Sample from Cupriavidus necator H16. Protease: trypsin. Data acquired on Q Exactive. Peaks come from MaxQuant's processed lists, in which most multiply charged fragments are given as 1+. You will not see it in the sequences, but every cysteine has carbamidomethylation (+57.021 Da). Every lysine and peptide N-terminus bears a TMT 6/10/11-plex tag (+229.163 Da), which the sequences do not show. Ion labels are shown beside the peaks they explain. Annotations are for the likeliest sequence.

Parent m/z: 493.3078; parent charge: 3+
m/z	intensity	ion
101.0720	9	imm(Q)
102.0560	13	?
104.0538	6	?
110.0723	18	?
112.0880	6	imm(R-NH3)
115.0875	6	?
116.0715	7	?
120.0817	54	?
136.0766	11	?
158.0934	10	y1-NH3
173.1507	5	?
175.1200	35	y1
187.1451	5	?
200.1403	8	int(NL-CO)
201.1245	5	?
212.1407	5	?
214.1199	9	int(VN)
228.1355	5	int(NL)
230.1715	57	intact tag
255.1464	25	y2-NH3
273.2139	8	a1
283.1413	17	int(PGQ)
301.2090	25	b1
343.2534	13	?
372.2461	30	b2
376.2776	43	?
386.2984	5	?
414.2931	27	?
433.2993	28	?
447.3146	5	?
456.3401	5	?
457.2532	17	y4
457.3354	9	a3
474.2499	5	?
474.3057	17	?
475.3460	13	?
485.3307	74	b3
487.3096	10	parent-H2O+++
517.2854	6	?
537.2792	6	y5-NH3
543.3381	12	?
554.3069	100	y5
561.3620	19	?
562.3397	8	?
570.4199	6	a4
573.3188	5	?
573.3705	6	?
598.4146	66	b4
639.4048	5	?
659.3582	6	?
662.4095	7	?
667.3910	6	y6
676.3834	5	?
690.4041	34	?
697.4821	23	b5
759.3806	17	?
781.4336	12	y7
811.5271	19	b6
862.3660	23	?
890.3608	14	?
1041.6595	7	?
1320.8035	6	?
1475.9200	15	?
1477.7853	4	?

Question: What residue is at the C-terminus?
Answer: R = arginine.

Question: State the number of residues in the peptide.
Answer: It has 12 residues.

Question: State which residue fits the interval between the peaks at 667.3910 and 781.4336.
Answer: The residue mass of asparagine (N) is 114.0429, which matches the gap of 114.0426.

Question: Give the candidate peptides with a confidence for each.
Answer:
* AALIVNLPGQPR, 99%

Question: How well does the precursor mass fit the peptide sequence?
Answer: By calculation the m/z is 493.3066, which means an error of +2.5 ppm.

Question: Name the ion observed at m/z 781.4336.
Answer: The signal at m/z 781.4336 corresponds to y7, namely the last 7 residues (NLPGQPR), charge 1+.